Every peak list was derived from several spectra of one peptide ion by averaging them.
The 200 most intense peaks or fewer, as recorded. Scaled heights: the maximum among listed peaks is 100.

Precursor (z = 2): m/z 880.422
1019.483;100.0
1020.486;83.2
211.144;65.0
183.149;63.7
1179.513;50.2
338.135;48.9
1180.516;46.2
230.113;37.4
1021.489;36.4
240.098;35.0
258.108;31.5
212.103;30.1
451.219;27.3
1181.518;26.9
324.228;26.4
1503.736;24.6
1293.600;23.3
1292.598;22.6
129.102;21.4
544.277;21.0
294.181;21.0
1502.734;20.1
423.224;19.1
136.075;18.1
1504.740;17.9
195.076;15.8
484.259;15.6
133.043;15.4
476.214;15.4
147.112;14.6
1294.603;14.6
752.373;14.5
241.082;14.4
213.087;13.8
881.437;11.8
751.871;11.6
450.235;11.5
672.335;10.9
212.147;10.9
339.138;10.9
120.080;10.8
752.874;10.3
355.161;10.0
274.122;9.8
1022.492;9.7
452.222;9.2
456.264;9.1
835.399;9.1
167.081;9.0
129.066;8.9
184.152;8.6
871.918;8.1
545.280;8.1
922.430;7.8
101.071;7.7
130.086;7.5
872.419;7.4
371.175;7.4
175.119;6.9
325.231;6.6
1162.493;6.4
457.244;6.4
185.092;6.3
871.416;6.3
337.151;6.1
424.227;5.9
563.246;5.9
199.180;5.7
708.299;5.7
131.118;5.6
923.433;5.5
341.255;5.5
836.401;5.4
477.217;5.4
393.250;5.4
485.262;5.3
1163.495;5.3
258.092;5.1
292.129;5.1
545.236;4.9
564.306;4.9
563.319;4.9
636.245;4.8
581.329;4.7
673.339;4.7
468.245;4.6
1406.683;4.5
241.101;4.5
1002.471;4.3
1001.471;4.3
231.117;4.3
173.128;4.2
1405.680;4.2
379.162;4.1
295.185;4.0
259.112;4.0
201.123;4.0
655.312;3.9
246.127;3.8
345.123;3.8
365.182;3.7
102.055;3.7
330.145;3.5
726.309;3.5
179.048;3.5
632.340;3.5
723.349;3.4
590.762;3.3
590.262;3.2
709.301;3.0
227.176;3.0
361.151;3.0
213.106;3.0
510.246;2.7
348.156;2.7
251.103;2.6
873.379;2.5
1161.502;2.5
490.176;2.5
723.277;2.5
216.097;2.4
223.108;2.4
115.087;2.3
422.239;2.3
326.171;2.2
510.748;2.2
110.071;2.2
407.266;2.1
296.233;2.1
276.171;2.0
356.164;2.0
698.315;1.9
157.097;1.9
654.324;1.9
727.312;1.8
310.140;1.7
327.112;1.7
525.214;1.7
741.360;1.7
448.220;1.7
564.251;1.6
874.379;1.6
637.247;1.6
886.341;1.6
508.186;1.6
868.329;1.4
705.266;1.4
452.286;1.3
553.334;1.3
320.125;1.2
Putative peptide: QEPLLC(cam)PSYQSYFK [very high, 99%]
Mods: carbamidomethylation on C6; Theoretical neutral mass: 1758.8287 Da; Explained intensity: 87%; Bond coverage: 12 of 13
What each peak is:
- y8, 1019.483
- y8 isotope, 1020.486
- int PL, 211.144
- int PL-CO, 183.149
- y9, 1179.513
- b3-NH3, 338.135
- y9 isotope, 1180.516
- a2, 230.113
- y8 2nd isotope, 1021.489
- b2-H2O, 240.098
- b2, 258.108
- b4-NH3, 451.219
- y9 2nd isotope, 1181.518
- int PLL, 324.228
- y12 isotope, 1503.736
- y10 isotope, 1293.600
- y10, 1292.598
- y1-H2O, 129.102
- y4, 544.277
- y2, 294.181
- y12, 1502.734
- Y immonium, 136.075
- y12 2nd isotope, 1504.740
- int PLLC(cam), 484.259
- C(cam) immonium, 133.043
- int PSYQ, 476.214
- y1, 147.112
- y10 2nd isotope, 1294.603
- y12^2+ isotope, 752.373
- b2-NH3, 241.082
- y12^2+, 751.871
- b4-H2O, 450.235
- y5, 672.335
- int PL isotope, 212.147
- b3-NH3 isotope, 339.138
- F immonium, 120.080
- y12^2+ 2nd isotope, 752.874
- b3, 355.161
- int LC(cam), 274.122
- y8 3rd isotope, 1022.492
- b4-NH3 isotope, 452.222
- y6, 835.399
- int PS-H2O, 167.081
- int PL-CO isotope, 184.152
- precursor-H2O^2+ isotope, 871.918
- y4 isotope, 545.280
- y7, 922.430
- a1, 101.071
- y1-NH3, 130.086
- precursor-H2O^2+ 2nd isotope, 872.419
- int LC(cam)P, 371.175
- int PLL isotope, 325.231
- y9-NH3, 1162.493
- y3, 457.244
- int PS, 185.092
- precursor-H2O^2+, 871.416
- b3-H2O, 337.151
- int PSYQS, 563.246
- int LL-CO, 199.180
- y7 isotope, 923.433
- y6 isotope, 836.401
- int PSYQ isotope, 477.217
- int PLLC(cam) isotope, 485.262
- y9-NH3 isotope, 1163.495
- int C(cam)P, 258.092
- int YQ, 292.129
- b5-NH3, 564.306
- b5-H2O, 563.319
- b5, 581.329
- y5 isotope, 673.339
- b4, 468.245
- y11 isotope, 1406.683
- b2-H2O isotope, 241.101
- y8-H2O isotope, 1002.471
- y8-H2O, 1001.471
- a2 isotope, 231.117
- y11, 1405.680
- int SYQ, 379.162
- y2 isotope, 295.185
- b2 isotope, 259.112
- y5-NH3, 655.312
- int LC(cam)-CO, 246.127
- int C(cam)PS, 345.123
- E immonium, 102.055
- int PSY-H2O, 330.145
- int PSYQSY, 726.309
- b6-H2O, 723.349
- y9^2+ isotope, 590.762
- y9^2+, 590.262
- int LL, 227.176
- int SYQ-H2O, 361.151
- y8^2+, 510.246
- int PSY, 348.156
- int SY, 251.103
- y9-H2O, 1161.502
- int QS, 216.097
- int SY-CO, 223.108
- y8^2+ isotope, 510.748
- y2-H2O, 276.171
- b3 isotope, 356.164
- int PS-CO, 157.097
- y5-H2O, 654.324
- int PSYQSY isotope, 727.312
- int C(cam)PS-H2O, 327.112
- b6, 741.360
- int PSYQS isotope, 564.251
- int C(cam)PSY, 508.186
- a5, 553.334

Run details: This one is from Homo sapiens. Fragmentation type: HCD.